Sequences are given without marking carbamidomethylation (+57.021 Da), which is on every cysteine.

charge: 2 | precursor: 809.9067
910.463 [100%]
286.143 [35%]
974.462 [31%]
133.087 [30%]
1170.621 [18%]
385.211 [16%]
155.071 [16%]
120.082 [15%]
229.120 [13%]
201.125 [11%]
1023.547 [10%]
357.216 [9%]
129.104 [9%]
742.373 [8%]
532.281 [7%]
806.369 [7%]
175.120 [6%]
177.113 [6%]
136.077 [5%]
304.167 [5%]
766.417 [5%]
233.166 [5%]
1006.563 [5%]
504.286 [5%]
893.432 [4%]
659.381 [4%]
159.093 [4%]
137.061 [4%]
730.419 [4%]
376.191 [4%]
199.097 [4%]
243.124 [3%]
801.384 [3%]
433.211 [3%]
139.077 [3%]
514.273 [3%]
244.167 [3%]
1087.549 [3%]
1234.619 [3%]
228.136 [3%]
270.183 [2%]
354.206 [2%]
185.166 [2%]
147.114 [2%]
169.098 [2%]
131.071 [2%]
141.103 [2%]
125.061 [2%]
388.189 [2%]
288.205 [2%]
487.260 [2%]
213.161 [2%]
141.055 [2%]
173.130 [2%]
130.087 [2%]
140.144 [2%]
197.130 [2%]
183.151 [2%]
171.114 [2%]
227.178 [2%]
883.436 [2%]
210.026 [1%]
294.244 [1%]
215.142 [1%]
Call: DLGVFIPAPM(ox)AQGMR (tentative, 60%) / DLGVFIPAPMAQGM(ox)R (doubtful, 35%)
The peaks do not settle the modification site.
Observed mass: 1617.799 Da
Matched peaks under the best match: imm F at 120.08, y(1) at 175.12, a(2) at 201.13, b(2) at 229.12, int. LGV at 270.18, b(3) at 286.14, int. GVF at 304.17, a(4) at 357.22, b(4) at 385.21, a(5) at 504.29, b(5)-H2O at 514.27, b(5) at 532.28, y(7)-CH4SO at 742.37, y(7) at 806.37, y(9)-CH4SO at 910.46, y(9) at 974.46, y(10)-CH4SO at 1023.55, y(10) at 1087.55, y(11)-CH4SO at 1170.62, y(11) at 1234.62

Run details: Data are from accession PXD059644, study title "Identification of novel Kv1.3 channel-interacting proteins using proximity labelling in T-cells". The sample originates from Homo sapiens. Sample conditions: strain: Jurkat clone E6-1; material: cells; medium: RPMI-1640 with 10% FBS. Proteins were digested with trypsin. Measurements were performed with Q Exactive as the instrument. Fragments with a clear isotope pattern were recalculated as singly charged ions.